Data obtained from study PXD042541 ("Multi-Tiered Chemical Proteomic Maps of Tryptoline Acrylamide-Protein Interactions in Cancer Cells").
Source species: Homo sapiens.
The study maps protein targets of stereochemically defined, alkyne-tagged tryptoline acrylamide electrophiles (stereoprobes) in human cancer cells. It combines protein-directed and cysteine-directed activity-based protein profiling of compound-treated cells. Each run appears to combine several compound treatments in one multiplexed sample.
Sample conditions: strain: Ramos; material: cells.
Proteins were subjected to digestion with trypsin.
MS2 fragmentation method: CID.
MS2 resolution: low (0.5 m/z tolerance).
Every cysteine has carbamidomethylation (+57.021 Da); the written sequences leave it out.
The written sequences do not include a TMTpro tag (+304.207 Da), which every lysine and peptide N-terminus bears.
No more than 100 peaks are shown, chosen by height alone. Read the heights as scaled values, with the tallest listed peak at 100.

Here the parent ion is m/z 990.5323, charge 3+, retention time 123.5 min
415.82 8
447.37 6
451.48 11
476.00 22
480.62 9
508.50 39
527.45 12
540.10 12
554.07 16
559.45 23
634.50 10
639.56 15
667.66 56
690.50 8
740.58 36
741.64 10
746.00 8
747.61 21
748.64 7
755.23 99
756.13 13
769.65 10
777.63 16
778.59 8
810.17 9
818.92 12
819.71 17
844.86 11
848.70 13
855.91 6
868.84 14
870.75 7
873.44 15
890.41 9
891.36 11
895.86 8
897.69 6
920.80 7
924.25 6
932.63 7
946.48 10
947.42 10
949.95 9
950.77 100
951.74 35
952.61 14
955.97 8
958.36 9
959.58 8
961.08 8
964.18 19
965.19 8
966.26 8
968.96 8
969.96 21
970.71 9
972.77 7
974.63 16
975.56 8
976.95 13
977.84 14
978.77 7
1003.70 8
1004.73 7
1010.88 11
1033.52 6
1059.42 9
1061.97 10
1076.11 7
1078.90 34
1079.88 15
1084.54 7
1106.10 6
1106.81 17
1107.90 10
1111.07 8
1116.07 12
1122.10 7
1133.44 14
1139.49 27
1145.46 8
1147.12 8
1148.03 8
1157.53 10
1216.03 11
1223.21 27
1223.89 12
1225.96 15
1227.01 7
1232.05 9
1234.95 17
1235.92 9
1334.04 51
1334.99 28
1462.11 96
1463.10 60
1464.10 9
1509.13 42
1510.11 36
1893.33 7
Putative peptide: LSEITEEQVQPDAFQPITMGK (prob. 0.99)
Mods: only the fixed ones
Chemical formula: C119[13C]14H215N27[15N]4O42S
Calculated mass: 2968.5713 Da
Precursor error: +1.3 ppm
Bonds covered: 16 of 20
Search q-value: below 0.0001
Source protein: Guanine nucleotide exchange factor subunit RIC1 (RIC1, Q4ADV7)
Organism: Homo sapiens
Neutral mass: 2968.575 Da
Assignments: 451.48 [y1] | 508.50 [y2] | 639.56 [y3] | 740.58 [y4] | 950.77 [y6] | 476.00 [y6^2] | 1078.90 [y7] | 540.10 [y7^2] | 1225.96 [y8] | 1509.13 [y11] | 755.23 [y11^2] | 868.84 [y13^2] | 1061.97 [y16^2] | 634.50 [b3] | 747.61 [b4] | 848.70 [b5] | 977.84 [b6] | 1106.81 [b7] | 1234.95 [b8] | 1334.04 [b9] | 667.66 [b9^2] | 1462.11 [b10] | 873.44 [b13^2] | 1010.88 [b15^2] | 1059.42 [b16^2] | 1116.07 [b17^2] | 1232.05 [b19^2] | 1157.53 [b18-H2O^2] | 741.64 [y4 isotope] | 748.64 [b4 isotope] | 951.74 [y6 isotope] | 978.77 [b6 isotope] | 1079.88 [y7 isotope] | 1107.90 [b7 isotope] | 1227.01 [y8 isotope] | 1235.92 [b8 isotope] | 1334.99 [b9 isotope] | 1463.10 [b10 isotope] | 1510.11 [y11 isotope]